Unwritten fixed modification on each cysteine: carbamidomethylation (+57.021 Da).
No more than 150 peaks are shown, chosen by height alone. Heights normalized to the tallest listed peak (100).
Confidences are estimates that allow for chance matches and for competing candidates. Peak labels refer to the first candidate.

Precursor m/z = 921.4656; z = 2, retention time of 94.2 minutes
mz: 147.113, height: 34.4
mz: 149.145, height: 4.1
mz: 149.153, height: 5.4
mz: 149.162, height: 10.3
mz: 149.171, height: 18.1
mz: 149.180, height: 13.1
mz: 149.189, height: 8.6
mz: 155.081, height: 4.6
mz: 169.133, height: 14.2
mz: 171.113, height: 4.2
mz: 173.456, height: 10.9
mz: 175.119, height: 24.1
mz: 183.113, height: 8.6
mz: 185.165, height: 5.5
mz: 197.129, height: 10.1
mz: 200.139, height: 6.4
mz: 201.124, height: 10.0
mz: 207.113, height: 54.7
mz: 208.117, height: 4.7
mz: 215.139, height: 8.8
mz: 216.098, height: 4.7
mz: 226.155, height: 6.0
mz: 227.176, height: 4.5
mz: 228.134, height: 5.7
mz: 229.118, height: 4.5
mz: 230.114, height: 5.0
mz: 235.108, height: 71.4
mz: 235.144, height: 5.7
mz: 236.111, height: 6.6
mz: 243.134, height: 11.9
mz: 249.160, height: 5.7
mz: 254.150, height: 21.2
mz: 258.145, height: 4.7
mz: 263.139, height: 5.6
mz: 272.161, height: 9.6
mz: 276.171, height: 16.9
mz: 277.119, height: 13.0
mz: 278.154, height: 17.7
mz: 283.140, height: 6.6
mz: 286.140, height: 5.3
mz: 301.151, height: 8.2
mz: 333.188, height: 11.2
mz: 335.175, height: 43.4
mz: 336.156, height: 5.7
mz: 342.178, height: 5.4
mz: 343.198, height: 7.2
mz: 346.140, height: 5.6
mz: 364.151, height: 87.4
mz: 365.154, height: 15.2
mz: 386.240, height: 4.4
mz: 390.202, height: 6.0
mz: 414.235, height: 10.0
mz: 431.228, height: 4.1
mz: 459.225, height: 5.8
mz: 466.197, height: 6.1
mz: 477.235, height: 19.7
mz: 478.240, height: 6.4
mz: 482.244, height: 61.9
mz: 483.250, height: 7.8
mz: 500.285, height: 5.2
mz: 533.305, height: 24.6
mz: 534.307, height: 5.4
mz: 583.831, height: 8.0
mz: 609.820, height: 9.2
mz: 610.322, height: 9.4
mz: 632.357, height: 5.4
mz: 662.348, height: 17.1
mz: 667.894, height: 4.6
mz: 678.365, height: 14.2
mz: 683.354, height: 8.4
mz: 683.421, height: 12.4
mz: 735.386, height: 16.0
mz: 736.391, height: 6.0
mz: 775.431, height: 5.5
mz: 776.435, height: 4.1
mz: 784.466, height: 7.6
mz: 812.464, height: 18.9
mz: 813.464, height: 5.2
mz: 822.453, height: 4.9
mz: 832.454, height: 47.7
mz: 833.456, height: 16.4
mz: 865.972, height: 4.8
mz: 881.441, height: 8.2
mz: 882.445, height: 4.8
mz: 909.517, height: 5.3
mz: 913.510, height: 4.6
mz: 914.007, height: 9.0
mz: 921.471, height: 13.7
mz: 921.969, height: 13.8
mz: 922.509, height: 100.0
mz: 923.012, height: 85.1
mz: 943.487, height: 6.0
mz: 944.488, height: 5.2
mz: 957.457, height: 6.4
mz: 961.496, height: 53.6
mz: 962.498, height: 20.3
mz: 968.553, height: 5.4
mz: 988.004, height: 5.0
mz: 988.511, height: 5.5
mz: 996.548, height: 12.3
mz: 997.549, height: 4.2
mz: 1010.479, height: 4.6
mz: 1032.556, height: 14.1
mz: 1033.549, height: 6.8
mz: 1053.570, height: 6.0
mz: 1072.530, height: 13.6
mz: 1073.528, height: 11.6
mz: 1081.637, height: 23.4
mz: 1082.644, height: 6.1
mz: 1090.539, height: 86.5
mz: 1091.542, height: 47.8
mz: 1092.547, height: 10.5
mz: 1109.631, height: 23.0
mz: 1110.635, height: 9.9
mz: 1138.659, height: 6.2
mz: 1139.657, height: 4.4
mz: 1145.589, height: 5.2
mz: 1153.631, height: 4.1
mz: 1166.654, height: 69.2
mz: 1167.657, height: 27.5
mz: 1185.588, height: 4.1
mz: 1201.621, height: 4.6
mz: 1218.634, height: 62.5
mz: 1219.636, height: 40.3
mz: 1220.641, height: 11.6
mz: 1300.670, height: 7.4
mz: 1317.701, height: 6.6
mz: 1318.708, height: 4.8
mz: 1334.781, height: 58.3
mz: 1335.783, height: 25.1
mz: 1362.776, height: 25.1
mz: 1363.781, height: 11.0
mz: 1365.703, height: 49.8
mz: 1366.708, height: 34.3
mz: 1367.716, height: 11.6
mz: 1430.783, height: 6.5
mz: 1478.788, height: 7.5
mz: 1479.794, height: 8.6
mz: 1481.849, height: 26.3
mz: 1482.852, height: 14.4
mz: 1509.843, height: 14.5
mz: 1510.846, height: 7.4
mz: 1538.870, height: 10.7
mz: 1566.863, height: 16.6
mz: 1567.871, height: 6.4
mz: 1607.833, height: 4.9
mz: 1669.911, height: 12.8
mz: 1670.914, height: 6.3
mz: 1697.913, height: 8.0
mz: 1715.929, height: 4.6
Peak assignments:
y(1) 175.119
y(3) 333.188
y(5) 533.305
y(6) 662.348
y(7) 775.431
y(8) 832.454
y(9) 961.496
y(10) 1090.539
y(11) 1218.634
y(11)^2 609.820
y(12) 1365.703
y(12)^2 683.354
y(13) 1478.788
y(14) 1607.833
b(2) 235.108
b(3) 364.151
b(4) 477.235
b(7) 881.441
b(8) 1010.479
y(9)-18 943.487
y(10)-18 1072.530
b(3)-18 346.140
b(4)-18 459.225
a(2) 207.113
a(3) 336.156
parent^2 921.471
int GI 171.113
int SI-18 183.113
int SI 201.124
int EL-28 215.139
int EL 243.134
int ISA-18 254.150
int KE 258.145
int ISA 272.161
int FK 276.171
int FE 277.119
int FEL 390.202
a(2) iso1 208.117
b(2) iso1 236.111
b(3) iso1 365.154
b(4) iso1 478.240
y(5) iso1 534.307
y(11)^2 iso1 610.322
y(7) iso1 776.435
y(8) iso1 833.456
b(7) iso1 882.445
parent^2 iso1 921.969
y(9)-18 iso1 944.488
y(9) iso1 962.498
y(10)-18 iso1 1073.528
y(10) iso1 1091.542
y(10) iso2 1092.547
y(11) iso1 1219.636
y(11) iso2 1220.641
y(12) iso1 1366.708
y(12) iso2 1367.716
y(13) iso1 1479.794
Ranked matches: {"SFELFKEEGIESISAR": "near certain"}
Mods: none
Error: -2.2 ppm
Matched intensity: 48%
From protein: TetR family transcriptional regulator (HMPREF0397_0081, D5RA46)
Residues: 16-31
Protein's organism: Fusobacterium nucleatum
Neutral mass: 1840.917 Da

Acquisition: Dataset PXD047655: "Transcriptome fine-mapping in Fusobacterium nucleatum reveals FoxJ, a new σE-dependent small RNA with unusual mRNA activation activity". Sample: Fusobacterium nucleatum subsp. nucleatum ATCC 23726. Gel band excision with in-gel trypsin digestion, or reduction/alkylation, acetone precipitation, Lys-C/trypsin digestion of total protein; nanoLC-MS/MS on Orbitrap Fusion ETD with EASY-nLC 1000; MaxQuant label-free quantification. Experimental condition: strain: ATCC 23726; material: cells; genome: NZ_CP028109.1. The protease used was trypsin. Instrument used: Orbitrap Fusion. Fragmentation used: HCD.